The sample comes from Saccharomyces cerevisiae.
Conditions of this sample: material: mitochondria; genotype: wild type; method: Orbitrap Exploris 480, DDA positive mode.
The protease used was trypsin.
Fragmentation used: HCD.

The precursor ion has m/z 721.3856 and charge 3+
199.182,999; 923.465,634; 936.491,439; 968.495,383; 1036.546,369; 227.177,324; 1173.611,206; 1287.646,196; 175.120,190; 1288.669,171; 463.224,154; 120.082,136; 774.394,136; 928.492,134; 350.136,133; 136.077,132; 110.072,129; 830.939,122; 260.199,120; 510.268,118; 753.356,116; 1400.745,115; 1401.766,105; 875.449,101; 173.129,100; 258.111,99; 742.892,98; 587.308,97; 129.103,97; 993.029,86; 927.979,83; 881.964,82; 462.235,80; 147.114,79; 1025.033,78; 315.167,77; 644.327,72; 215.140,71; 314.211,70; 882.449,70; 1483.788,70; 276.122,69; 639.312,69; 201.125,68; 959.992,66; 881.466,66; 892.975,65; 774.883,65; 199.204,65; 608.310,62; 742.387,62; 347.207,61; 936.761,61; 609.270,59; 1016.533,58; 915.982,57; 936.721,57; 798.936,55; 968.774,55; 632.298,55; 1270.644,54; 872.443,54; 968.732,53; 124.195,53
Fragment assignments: 175.120: y1; 347.207: y3; 510.268: y4; 639.312: y5; 753.356: y6; 923.465: y8; 462.235: y8 2+; 1036.546: y9; 1173.611: y10; 587.308: y10 2+; 1287.646: y11; 644.327: y11 2+; 1400.745: y12; 774.394: y13 2+; 830.939: y14 2+; 881.466: y15 2+; 968.495: y17 2+; 1025.033: y18 2+; 227.177: b2; 314.211: b3; 1270.644: y11-NH3; 742.387: y13-CH4SO 2+; 798.936: y14-CH4SO 2+; 872.443: y15-H2O 2+; 915.982: y16-H2O 2+; 936.491: y17-CH4SO 2+; 959.992: y17-NH3 2+; 993.029: y18-CH4SO 2+; 1016.533: y18-NH3 2+; 199.182: a2; 173.129: internal LS-CO; 201.125: internal LS; 215.140: internal TL; 258.111: internal SST-H2O; 276.122: internal SST; 110.072: imm(H); 136.077: imm(Y); 742.892: y13-CH4SO 2+ M+1; 881.964: y15 2+ M+1
Assignment: ILSSTLM[Oxidation]LNHLGLNEYATR - very strong, 99%
Theoretical neutral mass: 2161.1201 Da
Precursor mass error: +6.9 ppm
Explained intensity: 74%
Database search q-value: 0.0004
Organism: Saccharomyces cerevisiae
Stretches of unproven order: G12-L13, A17-T18